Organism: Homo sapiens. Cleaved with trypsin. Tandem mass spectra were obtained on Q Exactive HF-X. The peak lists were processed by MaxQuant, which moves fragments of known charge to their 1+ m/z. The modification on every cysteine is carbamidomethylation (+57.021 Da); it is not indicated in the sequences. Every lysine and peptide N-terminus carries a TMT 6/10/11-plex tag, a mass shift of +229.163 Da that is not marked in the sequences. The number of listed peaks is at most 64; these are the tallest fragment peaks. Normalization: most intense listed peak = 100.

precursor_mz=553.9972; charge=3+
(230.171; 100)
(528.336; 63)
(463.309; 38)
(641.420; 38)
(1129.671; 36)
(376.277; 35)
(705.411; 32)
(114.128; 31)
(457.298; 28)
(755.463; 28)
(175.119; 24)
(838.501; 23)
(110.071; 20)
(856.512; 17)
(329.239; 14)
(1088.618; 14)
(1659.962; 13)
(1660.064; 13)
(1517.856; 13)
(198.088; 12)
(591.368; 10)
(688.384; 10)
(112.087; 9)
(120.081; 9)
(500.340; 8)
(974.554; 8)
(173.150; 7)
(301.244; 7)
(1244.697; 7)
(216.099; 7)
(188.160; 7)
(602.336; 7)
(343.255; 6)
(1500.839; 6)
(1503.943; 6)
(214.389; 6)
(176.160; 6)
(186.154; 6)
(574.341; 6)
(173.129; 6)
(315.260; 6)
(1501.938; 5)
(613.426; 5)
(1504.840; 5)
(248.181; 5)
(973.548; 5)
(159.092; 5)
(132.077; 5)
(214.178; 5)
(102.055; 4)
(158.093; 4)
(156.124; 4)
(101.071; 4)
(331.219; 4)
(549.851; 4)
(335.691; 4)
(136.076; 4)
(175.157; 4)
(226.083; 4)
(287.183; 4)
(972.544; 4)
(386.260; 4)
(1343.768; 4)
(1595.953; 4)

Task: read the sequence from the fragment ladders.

In neutral form, the 3+ precursor at m/z 553.9972 has a mass of 1658.970 Da.

The y ladder begins at 19.018 (water plus a proton) and is read from the C-terminus:
y1 376.277: +357.259 = K(+229.16)
y2 463.309: +87.032 = S
y3 591.368: +128.059 = Q
y4 705.411: +114.043 = N
Whole peptide (MH+) minus the last y ion: 954.57 = a stretch of undetermined residues

The b-ion series, read from the N-terminus, with a start of 1.007 (one proton):
b1 329.239: +328.232 = V with the terminal +229.16
b2 457.298: +128.059 = Q
b3 528.336: +71.038 = A
b4 641.420: +113.084 = L/I
b5 755.463: +114.043 = N
b6 856.512: +101.049 = T

Joining the ladders at b 856.512 and y 705.411: 99.06 = V

VQALNTVNQSK, calculated mass 1658.972 Da, is the peptide that was matched. Caveat: nothing in these steps tells L from I.

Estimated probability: 99%
Ion assignments: 101.071 Imm-Q, 198.088 int NT-H2O, 216.099 int NT, 230.171 tag ion, 287.183 y3-H2O++, 301.244 a1+, 329.239 b1+, 376.277 y1+, 457.298 b2+, 463.309 y2+, 500.340 a3+, 528.336 b3+, 574.341 y3-NH3+, 591.368 y3+, 613.426 a4+, 641.420 b4+, 688.384 y4-NH3+, 705.411 y4+, 755.463 b5+, 838.501 b6-H2O+, 856.512 b6+